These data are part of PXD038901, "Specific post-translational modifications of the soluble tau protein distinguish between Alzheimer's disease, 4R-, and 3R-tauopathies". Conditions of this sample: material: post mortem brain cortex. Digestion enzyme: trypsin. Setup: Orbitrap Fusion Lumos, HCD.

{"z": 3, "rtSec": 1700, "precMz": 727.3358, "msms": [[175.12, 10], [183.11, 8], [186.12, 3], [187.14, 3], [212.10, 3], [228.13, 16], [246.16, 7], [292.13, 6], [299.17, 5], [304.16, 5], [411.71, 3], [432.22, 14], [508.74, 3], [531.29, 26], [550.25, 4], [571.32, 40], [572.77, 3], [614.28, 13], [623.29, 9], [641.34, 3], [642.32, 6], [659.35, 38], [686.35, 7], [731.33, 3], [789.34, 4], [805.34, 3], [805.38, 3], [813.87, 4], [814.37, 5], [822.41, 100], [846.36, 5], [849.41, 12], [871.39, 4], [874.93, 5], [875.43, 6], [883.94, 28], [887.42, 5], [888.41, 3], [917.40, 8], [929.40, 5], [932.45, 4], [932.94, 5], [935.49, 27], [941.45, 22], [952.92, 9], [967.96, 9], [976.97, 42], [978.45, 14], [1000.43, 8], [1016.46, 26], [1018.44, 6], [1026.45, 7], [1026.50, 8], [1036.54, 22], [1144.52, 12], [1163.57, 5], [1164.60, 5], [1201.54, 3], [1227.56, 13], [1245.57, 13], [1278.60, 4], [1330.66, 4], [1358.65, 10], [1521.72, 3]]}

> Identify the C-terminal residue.
Arginine (R).

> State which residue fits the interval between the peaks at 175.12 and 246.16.
The residue matching the gap of 71.04 is alanine (A), residue mass 71.04.

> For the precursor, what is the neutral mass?
It comes to 2178.986 Da, via (m/z − 1.00728) × 3.

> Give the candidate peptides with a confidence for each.
KFYDANYDGKEYDPVEAR
How sure: high, 99%

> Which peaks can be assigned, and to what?
y1+ = 175.12, y2+ = 246.16, y5+ = 571.32, y6+ = 686.35, b13++ = 805.34, y14++ = 813.87, y14++ 13C = 814.37, y7+ = 849.41, y15++ = 871.39, y16++ = 952.92, y8+ = 978.45, y17++ = 1026.45, y10+ = 1163.57, y11+ = 1278.60
Further peaks fit a co-eluting peptide: GAVADTRDTEQTLYQVQER, 3+, precursor 727.36. Ions: b3+ = 228.13, b4+ = 299.17, y2+ = 304.16, y3+ = 432.22, y4+ = 531.29, y5+ = 659.35, y6+ = 822.41, b9+ = 887.42, y7+ = 935.49, b10+ = 1016.46, y8+ = 1036.54, b11+ = 1144.52, y9+ = 1164.60, b12+ = 1245.57, b13+ = 1358.65, b14+ = 1521.72